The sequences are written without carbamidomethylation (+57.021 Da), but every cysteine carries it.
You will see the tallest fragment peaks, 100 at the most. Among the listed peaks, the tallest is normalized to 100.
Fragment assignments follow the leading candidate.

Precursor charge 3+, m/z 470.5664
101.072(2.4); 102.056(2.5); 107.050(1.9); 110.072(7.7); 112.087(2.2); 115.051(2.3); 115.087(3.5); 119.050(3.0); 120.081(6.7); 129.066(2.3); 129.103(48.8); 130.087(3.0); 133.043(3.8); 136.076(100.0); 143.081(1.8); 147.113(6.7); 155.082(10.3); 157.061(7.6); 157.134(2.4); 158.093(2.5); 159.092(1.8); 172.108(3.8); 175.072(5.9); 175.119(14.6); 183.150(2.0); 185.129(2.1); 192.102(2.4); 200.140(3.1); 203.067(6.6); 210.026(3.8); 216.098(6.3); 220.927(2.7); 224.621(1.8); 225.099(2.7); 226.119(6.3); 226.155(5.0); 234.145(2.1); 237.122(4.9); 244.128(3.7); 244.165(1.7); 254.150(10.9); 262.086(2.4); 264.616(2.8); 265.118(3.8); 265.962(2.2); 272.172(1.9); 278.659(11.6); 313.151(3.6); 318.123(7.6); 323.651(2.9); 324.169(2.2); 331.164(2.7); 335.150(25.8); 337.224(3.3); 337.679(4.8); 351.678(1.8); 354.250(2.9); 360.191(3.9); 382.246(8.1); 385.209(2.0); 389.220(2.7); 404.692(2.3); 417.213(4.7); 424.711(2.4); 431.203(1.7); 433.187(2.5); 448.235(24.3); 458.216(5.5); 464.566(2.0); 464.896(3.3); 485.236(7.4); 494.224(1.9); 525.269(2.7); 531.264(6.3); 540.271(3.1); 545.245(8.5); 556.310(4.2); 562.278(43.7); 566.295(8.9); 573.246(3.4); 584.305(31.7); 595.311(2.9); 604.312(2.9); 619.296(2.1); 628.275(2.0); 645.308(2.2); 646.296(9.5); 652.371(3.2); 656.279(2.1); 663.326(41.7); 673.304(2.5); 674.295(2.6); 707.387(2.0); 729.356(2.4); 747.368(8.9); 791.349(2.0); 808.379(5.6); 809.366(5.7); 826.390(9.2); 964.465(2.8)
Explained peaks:
imm. R-NH3 112.087
imm. C(cam) 133.043
imm. Y 136.076
int PG 155.082
y1-NH3+ 158.093
a2+ 175.072
y1+ 175.119
b2+ 203.067
int TN 216.098
y3++ 224.621
int KP 226.155
int YT-CO 237.122
int DK 244.128
int PGV 254.150
int YT 265.118
b3-H2O+ 313.151
y2-NH3+ 318.123
y5-NH3++ 323.651
b3+ 331.164
y2+ 335.150
int KPGV 382.246
y6-H2O++ 404.692
int PGVY 417.213
b8++ 424.711
y3-NH3+ 431.203
y3+ 448.235
precursor-H2O+++ 464.566
precursor-NH3+++ 464.896
b5+ 485.236
y9-H2O++ 531.264
y9++ 540.271
a6+ 556.310
y4+ 562.278
b6-H2O+ 566.295
b6+ 584.305
y10-H2O++ 595.311
y10++ 604.312
y5-NH3+ 646.296
y5+ 663.326
b7-H2O+ 729.356
b7+ 747.368
y6-H2O+ 808.379
y6-NH3+ 809.366
y6+ 826.390
y8-H2O+ 964.465
Rank 1: SDKPGVYTNICR
Estimated probability: 99%
Alternative assignments: nothing close
Molecular formula: C59H96N18O20S | Share of listed intensity explained: 67% | Bond coverage: 9 of 11 | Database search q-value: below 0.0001 | Protein match: Kallikrein-8 (KLK8, O60259) | Position in protein: 236-247 | Neutral mass: 1408.677 Da | Stretches of unproven order: S1-D2, P4-G5

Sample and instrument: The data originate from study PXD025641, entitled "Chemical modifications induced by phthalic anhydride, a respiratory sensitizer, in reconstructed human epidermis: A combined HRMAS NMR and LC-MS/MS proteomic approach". The sample was sourced from Homo sapiens. The study examines how the respiratory sensitizer phthalic anhydride chemically modifies proteins in a reconstructed human epidermis model. Epidermis samples topically exposed to 13C-labelled phthalic anhydride were analysed by shotgun proteomics to find haptenated residues, alongside a control sample. The sample: material: reconstructed human epidermis. Enzyme: trypsin. MS/MS acquired on Q Exactive HF.